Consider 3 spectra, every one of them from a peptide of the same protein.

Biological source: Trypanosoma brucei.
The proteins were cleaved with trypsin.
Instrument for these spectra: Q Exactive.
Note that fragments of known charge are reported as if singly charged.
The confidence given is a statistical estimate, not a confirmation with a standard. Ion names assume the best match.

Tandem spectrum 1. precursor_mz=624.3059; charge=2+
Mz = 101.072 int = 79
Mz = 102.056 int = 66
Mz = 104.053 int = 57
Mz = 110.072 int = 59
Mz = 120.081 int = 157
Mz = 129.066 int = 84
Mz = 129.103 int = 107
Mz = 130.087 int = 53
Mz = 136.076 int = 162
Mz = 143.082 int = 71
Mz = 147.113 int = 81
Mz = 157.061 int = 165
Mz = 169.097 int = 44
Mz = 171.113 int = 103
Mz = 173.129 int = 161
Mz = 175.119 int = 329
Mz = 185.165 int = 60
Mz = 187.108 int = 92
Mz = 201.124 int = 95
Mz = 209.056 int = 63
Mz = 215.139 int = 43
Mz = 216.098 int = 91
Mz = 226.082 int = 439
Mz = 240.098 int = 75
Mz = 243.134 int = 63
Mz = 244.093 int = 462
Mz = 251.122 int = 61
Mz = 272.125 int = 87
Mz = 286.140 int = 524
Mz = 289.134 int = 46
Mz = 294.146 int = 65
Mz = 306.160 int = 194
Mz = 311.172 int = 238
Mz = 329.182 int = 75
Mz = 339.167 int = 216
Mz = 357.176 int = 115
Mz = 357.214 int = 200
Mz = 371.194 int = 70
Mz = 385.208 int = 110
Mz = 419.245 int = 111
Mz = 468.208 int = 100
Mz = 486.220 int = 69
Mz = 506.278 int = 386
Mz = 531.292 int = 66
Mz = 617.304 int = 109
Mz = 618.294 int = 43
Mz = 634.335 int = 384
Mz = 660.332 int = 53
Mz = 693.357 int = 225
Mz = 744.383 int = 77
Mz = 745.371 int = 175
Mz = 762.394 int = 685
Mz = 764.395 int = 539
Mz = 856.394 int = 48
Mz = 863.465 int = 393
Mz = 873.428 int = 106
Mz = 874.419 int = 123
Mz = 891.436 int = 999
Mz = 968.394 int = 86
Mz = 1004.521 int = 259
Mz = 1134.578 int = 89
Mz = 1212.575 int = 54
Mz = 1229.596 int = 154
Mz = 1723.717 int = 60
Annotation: y1 +R (175.12) | y2 +M (306.16) | y3 +L (419.25) | y4 +S (506.28) | y5 +Q (634.34) | y6 +Q (762.39) | y7 +E (891.44) | y8 +L (1004.52) | b1 +(fo)-Q (157.06) | b2 +S (244.09) | b3 +L (357.18) | b4 +E (486.22) | y2-NH3 (289.13) | y5-NH3 (617.30) | y6-H2O (744.38) | y6-NH3 (745.37) | y7-H2O (873.43) | y7-NH3 (874.42) | b2-H2O (226.08) | b3-H2O (339.17) | b4-H2O (468.21) | a1 (129.07) | a2 (216.10) | a3 (329.18) | internal SL-CO (173.13) | internal SL (201.12) | internal LE-CO (215.14) | internal LE (243.13) | internal LEQ (371.19) | immonium Q (101.07) | immonium E (102.06) | immonium M (104.05)
ID: (fo)-QSLEQQSLMR, probability 0.90

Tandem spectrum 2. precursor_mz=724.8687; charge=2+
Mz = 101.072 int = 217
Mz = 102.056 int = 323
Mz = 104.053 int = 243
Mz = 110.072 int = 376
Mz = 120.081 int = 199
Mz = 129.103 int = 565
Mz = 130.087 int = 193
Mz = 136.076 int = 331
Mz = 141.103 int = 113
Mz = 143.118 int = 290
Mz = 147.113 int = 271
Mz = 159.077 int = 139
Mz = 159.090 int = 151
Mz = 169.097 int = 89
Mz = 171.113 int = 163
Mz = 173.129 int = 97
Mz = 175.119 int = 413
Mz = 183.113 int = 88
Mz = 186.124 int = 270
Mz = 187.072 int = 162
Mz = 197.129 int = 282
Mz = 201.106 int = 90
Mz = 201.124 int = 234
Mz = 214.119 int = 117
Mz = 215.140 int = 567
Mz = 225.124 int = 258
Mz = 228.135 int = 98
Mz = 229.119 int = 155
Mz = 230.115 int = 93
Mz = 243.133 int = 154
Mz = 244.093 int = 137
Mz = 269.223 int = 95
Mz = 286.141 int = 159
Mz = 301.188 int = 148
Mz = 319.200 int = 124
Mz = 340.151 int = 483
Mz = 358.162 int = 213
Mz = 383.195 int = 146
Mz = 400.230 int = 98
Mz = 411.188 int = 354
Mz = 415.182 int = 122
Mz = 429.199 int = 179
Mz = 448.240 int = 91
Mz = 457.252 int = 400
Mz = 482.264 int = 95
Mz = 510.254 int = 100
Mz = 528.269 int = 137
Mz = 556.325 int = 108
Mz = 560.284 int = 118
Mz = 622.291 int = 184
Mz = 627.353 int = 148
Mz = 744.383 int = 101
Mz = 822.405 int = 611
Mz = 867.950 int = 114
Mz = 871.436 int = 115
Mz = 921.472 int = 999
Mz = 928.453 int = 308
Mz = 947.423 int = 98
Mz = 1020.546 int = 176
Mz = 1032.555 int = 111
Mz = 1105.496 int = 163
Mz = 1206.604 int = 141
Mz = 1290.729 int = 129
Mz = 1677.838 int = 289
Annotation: y1 +K (147.11) | y3 +TA (319.20) | y4 +E (448.24) | y5 +C(pam) (622.29) | y7 +VT (822.41) | y8 +V (921.47) | y9 +V (1020.55) | y11 +DA (1206.60) | b2 +EL (243.13) | b3 +D (358.16) | b4 +A (429.20) | b5 +V (528.27) | y1-H2O (129.10) | y1-NH3 (130.09) | y2-NH3 (201.12) | y3-H2O (301.19) | b2-H2O (225.12) | b3-H2O (340.15) | b4-H2O (411.19) | b5-H2O (510.25) | a1 (102.06) | a2 (215.14) | internal AV-CO (143.12) | internal DA-CO (159.08) | internal AV (171.11) | internal DA (187.07) | internal LD (229.12) | internal DAV (286.14)
ID: ELDAVVVTC(pam)ETAK, probability 0.90

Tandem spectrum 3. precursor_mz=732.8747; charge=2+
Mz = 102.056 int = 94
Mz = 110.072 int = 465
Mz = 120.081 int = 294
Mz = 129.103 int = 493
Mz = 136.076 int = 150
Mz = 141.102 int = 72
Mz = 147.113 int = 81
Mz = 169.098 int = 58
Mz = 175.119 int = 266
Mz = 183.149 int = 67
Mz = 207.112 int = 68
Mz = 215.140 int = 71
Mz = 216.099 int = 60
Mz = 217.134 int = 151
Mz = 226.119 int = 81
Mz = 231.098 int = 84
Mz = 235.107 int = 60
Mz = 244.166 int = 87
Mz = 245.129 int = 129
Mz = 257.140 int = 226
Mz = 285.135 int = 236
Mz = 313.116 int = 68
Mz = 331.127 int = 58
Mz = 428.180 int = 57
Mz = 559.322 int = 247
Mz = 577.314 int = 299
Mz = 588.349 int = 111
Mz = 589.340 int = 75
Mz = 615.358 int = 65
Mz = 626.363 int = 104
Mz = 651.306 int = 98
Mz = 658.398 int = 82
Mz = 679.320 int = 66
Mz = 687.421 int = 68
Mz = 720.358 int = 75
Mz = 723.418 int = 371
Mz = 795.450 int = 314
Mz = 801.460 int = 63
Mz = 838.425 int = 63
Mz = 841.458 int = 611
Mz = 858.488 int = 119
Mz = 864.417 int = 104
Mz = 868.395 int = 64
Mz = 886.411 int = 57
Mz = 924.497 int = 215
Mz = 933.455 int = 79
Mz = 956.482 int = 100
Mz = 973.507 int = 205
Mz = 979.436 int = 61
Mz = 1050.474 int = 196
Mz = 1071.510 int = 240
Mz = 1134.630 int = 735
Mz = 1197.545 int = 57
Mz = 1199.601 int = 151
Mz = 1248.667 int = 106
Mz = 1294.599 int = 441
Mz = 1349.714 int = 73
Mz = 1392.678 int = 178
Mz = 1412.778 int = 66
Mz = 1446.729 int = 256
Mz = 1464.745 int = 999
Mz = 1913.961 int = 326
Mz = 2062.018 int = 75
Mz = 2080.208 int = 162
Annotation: y1 +R (175.12) | y5 (559.32) | y6 +V (658.40) | y7 +H (795.45) | y8 +E (924.50) | y10 +PL (1134.63) | y11 +N (1248.67) | y12 +T (1349.71) | b3 +DTN (331.13) | b4 +P (428.18) | b3-H2O (313.12) | p (1464.75) | immonium E (102.06) | immonium H (110.07)
ID: DTNPLEHVGVVER, probability 0.99

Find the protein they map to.
Sodium stibogluconate resistance protein (Tb07.27E10.660, Q57ZF5).

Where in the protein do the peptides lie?
DTNPLEHVGVVER (181-193), ELDAVVVTCETAK (248-260), QSLEQQSLMR (468-477).

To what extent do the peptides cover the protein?
Coverage by residue: 36 of 498 (7%).